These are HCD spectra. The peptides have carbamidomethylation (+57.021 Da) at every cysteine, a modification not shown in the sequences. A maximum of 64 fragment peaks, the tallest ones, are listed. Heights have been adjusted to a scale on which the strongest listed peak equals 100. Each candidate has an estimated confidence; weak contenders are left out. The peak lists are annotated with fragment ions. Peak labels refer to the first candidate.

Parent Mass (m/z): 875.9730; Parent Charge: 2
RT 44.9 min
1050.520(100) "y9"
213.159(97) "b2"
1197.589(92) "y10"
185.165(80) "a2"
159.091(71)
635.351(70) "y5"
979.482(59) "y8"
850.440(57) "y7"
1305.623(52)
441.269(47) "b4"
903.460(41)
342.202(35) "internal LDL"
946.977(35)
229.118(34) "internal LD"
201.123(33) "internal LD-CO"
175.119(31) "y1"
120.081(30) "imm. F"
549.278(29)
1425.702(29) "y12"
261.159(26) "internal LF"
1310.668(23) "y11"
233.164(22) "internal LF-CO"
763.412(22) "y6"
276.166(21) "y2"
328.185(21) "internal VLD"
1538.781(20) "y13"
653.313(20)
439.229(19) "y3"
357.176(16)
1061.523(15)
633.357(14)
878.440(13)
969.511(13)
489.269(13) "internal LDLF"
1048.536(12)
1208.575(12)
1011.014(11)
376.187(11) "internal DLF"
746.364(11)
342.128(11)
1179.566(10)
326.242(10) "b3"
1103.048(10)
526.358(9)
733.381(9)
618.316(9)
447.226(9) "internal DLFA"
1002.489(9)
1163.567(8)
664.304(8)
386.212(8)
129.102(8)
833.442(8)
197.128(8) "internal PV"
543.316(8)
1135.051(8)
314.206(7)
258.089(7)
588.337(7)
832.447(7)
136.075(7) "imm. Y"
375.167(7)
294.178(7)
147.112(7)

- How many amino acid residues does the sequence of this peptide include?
  Residue count: 15.

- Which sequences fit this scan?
  LVLDLFAESQPVYTR
Estimated confidence: 99%

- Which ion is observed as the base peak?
  m/z 1050.520: y9, the last 9 residues (AESQPVYTR), charge 1+.

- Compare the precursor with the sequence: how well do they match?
  The calculated m/z comes out at 875.9723, for an error of +0.7 ppm.

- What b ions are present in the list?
  b2, b3 and b4.